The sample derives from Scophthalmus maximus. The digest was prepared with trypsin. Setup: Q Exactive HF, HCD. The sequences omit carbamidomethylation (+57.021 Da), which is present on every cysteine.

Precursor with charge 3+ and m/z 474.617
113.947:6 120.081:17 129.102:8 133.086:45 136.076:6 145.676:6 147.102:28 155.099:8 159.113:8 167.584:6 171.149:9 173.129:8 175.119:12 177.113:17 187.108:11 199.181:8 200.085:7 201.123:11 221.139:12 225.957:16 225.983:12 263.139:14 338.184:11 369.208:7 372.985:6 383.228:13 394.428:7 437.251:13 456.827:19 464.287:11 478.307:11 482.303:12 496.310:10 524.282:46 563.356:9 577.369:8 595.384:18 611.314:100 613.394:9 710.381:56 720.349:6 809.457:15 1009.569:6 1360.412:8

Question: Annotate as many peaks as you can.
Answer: y1+ +R = 175.119, y2+ +Y = 338.184, y3+ +V = 437.251, y4+ +S = 524.282, y5+ +S = 611.314, y6+ +V = 710.381, y7+ +V = 809.457, y9+ +SL = 1009.569, b2+ +VS = 187.108, b6+ = 613.394, b5-H2O+ = 482.303, b6-H2O+ = 595.384, a2+ = 159.113, int(SI-CO) = 173.129, int(SI) = 201.123, int(VY) = 263.139, immonium Y = 136.076

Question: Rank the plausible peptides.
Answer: VSILSLVVSSVYR
Confidence: secure, 99%

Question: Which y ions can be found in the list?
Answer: y1, y2, y3, y4, y5, y6, y7 and y9.

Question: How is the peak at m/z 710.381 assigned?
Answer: m/z 710.381 is y6+: the last 6 residues (VSSVYR), charge 1+.

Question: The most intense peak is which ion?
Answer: Assignment for m/z 611.314: y5+, i.e. the last 5 residues (SSVYR), charge 1+.

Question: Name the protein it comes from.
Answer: non-specific serine/threonine protein kinase (F2P81_003228, A0A6A4TKA6), residues 1404 to 1416; number of other genes with the same peptide: 3.